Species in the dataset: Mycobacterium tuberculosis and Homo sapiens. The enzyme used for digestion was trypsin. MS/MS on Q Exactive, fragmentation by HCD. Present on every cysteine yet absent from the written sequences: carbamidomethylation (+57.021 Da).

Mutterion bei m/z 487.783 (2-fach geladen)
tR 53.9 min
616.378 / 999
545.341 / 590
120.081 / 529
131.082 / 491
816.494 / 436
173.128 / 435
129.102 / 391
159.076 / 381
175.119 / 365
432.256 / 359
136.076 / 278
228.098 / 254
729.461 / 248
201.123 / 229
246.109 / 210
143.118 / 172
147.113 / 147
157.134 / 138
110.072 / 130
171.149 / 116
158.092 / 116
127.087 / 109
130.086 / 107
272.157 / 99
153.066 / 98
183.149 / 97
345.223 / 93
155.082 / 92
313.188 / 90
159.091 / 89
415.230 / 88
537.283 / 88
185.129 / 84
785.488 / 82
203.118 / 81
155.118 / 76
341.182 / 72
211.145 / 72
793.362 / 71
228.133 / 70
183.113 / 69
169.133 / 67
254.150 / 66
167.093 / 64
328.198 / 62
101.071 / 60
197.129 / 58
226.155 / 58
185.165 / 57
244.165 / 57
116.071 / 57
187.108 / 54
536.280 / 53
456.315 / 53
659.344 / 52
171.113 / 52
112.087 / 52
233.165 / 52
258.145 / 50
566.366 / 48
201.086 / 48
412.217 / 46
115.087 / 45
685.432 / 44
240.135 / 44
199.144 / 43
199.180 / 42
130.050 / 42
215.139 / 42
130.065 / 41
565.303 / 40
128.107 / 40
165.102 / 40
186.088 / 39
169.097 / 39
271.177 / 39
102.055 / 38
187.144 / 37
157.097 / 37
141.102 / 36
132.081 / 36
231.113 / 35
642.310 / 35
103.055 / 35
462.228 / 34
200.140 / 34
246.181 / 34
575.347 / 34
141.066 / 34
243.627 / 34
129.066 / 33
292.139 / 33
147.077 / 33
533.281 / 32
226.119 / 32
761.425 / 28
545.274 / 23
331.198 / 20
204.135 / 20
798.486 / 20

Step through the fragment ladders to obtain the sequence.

Precursor (2+) at m/z 487.783: neutral mass 973.551 Da.

Series: y; read from: C-terminus; start: water plus a proton (19.018):
y1 175.119: +156.101 = R
y3 345.223: +170.104 = a gap that may be A + V, or G + L/I (this step gives no order)
y4 432.256: +87.033 = S
y5 545.341: +113.085 = L/I
y6 616.378: +71.037 = A
y7 729.461: +113.083 = L/I
y8 816.494: +87.033 = S
Whole peptide (MH+) minus the last y ion: 158.06 = a gap that may be A + S, or G + T (this step gives no order)

b ions read from the N-terminal end; the starting point is a proton (1.007):
b2 159.076: +158.069 = a gap that may be A + S, or G + T (this step gives no order)
b3 246.109: +87.033 = S

Combined: {158.069}SLALS{170.104}R. These steps give only the mass of each gap. Mass does not tell L from I, so L stands for either.

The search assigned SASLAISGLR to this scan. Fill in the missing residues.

SA weighs 158.069, for the gap of 158.069.
GL weighs 170.106, for the gap of 170.104.
Calculated mass 973.556 Da; observed 973.551 Da.

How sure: fairly high, 90%
Ions assigned: 112.087 immonium R-NH3, 131.082 a_2, 141.066 b_2-H2O, 143.118 GL-CO internal, 157.134 LA-CO internal, 158.092 y_1-NH3, 159.076 b_2, 171.113 GL internal, 173.128 SL-CO internal, 175.119 y_1, 183.113 SL-H2O internal, 185.129 LA internal, 201.123 SL internal, 228.098 b_3-H2O, 240.135 ISG-H2O internal, 246.109 b_3, 258.145 ISG internal, 271.177 y_2-NH3, 328.198 y_3-NH3, 341.182 b_4-H2O, 345.223 y_3, 412.217 b_5-H2O, 415.230 y_4-NH3, 432.256 y_4, 545.341 y_5, 616.378 y_6, 729.461 y_7, 798.486 y_8-H2O, 816.494 y_8